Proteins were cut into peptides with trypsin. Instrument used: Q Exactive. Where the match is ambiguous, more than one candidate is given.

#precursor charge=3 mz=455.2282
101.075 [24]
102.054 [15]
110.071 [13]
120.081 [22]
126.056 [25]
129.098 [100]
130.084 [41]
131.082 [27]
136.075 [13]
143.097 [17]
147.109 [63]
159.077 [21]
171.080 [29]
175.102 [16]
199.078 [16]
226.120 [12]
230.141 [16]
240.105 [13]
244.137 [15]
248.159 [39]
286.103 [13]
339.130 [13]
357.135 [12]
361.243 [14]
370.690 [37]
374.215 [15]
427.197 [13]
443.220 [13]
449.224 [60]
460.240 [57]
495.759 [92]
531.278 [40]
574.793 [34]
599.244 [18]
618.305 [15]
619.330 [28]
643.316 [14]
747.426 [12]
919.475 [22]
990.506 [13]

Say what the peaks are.
y2 +TK at 248.159 | y3 +L at 361.243 | y5 +EE at 619.330 | y6 +K at 747.426 | y6 2+ at 374.215 | y8 +GD at 919.475 | y8 2+ at 460.240 | y9 +A at 990.506 | y9 2+ at 495.759 | y10 2+ +A at 531.278 | y11 2+ +S at 574.793 | y12 2+ +S at 618.305 | b3-NH3 at 286.103 | b5-H2O at 427.197 | b7-H2O at 599.244 | p-H2O 3+ at 449.224 | int. SA-CO at 131.082 | int. SA at 159.077 | imm E at 102.054

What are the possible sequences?
QSSAAGDKEELTK [0.99]

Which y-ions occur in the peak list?
y2, y3, y5, y6, y8, y9, y10, y11 and y12.

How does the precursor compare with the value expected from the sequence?
Theory gives m/z 455.2282; the error is then +0.1 ppm.

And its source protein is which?
SRP receptor alpha subunit (SRPRA, A0A8V0ZYL0), residues 195 to 207 (shared; other genes: 1).